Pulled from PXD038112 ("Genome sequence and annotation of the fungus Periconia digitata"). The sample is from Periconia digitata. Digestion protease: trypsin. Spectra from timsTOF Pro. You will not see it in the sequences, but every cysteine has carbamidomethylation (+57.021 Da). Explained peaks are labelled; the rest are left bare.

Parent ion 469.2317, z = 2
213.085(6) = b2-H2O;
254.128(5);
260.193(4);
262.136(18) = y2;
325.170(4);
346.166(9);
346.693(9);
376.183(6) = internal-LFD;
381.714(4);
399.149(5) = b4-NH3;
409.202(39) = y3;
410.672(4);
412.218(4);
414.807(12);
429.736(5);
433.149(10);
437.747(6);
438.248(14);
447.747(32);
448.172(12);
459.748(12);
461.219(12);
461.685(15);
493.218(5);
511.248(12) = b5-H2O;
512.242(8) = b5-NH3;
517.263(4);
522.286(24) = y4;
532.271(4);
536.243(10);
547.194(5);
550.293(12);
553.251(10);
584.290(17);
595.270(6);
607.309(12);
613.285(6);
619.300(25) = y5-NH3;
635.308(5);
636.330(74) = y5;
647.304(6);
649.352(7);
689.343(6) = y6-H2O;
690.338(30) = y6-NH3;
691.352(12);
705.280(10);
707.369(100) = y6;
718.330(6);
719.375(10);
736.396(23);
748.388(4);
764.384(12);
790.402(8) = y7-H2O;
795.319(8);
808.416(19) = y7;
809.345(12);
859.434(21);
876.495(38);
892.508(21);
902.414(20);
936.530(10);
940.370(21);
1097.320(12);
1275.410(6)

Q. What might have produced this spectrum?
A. ETANLFDK
Chance of being right: 99%

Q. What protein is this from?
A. Multidrug resistance-associated protein 1 (PDIGIT_LOCUS6457, A0A9W4UDL6), residues 267 to 274.

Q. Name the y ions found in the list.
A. y2, y3, y4, y5, y6 and y7.

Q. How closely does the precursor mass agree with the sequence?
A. The theoretical m/z is 469.2349, which gives an error of -6.8 ppm.